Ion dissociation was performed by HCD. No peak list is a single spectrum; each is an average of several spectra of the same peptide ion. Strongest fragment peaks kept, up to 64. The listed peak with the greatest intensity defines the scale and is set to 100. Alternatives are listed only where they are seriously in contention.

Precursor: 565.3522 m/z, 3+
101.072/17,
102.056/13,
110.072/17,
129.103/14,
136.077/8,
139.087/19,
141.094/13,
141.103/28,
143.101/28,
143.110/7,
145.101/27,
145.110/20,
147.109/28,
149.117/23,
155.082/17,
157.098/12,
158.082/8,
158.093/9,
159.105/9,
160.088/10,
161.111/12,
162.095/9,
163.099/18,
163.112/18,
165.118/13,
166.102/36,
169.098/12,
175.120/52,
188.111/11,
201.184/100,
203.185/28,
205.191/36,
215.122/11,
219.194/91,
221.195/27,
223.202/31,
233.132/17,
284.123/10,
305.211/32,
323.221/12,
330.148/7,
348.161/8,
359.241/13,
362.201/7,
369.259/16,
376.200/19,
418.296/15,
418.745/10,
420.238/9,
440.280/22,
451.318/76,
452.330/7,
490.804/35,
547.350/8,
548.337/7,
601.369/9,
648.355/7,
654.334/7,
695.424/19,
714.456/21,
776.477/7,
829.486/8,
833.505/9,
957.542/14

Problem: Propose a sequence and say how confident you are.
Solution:
#1 [iTRAQ8plex]-K[iTRAQ8plex]QDILEAIR (0.99)

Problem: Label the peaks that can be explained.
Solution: 101.072 is imm. Q | 102.056 is imm. E | 158.093 is y1-NH3+ | 175.120 is y1+ | 305.211 is whole tag | 359.241 is y3+ | 369.259 is b1++ | 490.804 is b3++ | 547.350 is b4++ | 601.369 is y5+ | 695.424 is b7-NH3++ | 714.456 is y6+ | 829.486 is y7+ | 957.542 is y8+

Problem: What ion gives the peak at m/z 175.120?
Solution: At m/z 175.120: y1+, corresponding to the last residue (R), charge 1+.

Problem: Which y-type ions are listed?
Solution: y1, y3, y5, y6, y7 and y8.

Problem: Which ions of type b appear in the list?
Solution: b1, b3 and b4.

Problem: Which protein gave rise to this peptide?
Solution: ATP-dependent RNA helicase HrpA (hrpA, P43329), residues 83 to 91.